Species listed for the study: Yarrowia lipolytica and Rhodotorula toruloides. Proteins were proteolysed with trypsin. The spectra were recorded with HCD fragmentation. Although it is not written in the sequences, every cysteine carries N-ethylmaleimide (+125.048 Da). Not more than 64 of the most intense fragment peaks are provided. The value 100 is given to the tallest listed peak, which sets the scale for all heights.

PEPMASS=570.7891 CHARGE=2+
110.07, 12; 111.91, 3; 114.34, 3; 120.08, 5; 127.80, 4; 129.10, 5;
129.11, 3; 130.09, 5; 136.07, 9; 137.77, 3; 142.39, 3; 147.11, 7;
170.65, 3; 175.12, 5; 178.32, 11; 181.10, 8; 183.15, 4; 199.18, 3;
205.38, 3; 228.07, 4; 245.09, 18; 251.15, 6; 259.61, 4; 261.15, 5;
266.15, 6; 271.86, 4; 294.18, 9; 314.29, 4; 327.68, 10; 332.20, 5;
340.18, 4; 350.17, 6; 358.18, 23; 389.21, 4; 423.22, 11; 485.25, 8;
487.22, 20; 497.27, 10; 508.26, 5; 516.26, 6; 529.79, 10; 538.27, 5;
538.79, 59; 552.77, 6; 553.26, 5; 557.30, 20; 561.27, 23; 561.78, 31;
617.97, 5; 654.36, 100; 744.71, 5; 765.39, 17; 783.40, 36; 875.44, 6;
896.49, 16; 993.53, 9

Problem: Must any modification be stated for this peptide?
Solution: Yes, this peptide has oxidation on M1.

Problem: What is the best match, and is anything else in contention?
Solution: M[Oxidation]PIEPPAGAGGK
Match confidence: 99%

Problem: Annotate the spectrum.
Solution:
y1 +K	147.11
y3 +GG	261.15
y5 +GA	389.21
y7 +PA	557.30
y8 +P	654.36
y8++	327.68
y9 +E	783.40
y10 +I	896.49
y11 +P	993.53
y11++	497.27
b2 +M[Oxidation]P	245.09
b3 +I	358.18
b4 +E	487.22
y1-H2O	129.10
y1-NH3	130.09
y9-H2O	765.39
b2-CH4SO	181.10
b3-CH4SO	294.18
b4-CH4SO	423.22
parent-CH4SO++	538.79
parent-H2O++	561.78
internal-PPA	266.15

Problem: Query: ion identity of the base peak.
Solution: m/z 654.36 represents y8, namely the last 8 residues (PPAGAGGK), charge 1+.

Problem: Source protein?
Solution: RHTO0S19e03224g1_1 (RHTO0S_19e03224g, A0A061BH83, Rhodotorula toruloides), residues 177 to 188; it is shared, with other genes numbering 1.

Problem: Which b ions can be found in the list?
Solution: b2, b3 and b4.